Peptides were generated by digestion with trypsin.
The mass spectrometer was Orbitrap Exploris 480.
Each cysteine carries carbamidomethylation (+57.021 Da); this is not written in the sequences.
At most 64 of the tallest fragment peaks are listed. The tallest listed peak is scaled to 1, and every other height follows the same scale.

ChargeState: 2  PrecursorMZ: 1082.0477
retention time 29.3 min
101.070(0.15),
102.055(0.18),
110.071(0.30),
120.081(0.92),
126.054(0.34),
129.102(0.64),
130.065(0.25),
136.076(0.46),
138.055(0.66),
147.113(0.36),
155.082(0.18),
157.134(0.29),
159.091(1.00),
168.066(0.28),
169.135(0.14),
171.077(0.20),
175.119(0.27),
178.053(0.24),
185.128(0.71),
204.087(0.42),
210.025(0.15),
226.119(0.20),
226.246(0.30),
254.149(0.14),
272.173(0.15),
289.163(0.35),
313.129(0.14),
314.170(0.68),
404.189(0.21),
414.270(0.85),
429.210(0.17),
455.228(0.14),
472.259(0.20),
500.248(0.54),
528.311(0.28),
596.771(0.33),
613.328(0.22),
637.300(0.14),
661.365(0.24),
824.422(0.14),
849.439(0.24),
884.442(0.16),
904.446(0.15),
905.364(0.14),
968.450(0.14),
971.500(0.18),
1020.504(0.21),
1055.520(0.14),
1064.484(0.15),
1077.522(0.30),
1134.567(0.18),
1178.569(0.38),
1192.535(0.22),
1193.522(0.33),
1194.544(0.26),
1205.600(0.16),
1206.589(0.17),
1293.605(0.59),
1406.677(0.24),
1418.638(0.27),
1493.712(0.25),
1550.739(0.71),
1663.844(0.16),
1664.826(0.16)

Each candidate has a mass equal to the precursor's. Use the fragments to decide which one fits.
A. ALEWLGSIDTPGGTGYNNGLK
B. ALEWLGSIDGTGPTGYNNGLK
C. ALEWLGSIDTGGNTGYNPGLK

Final answer: C, ALEWLGSIDTGGNTGYNPGLK. Counting the matched b and y ions gives 12 for A, 12 for B and 16 for C.

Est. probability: 0.90
Peak assignments:
ion	m/z
immonium W	159.091
y4	414.270
b2	185.128
y16	1550.739
b3	314.170
y1-H2O	129.102
y13	1293.605
b4	500.248
immonium Y	136.076
y12	1178.569
y1	147.113
y11	1077.522
a2	157.134
y5	528.311
y15	1493.712
y8	849.439
y14	1406.677
b5	613.328
y10	1020.504
immonium E	102.055
internal-PG	155.082
internal-LEW	429.210
y17	1663.844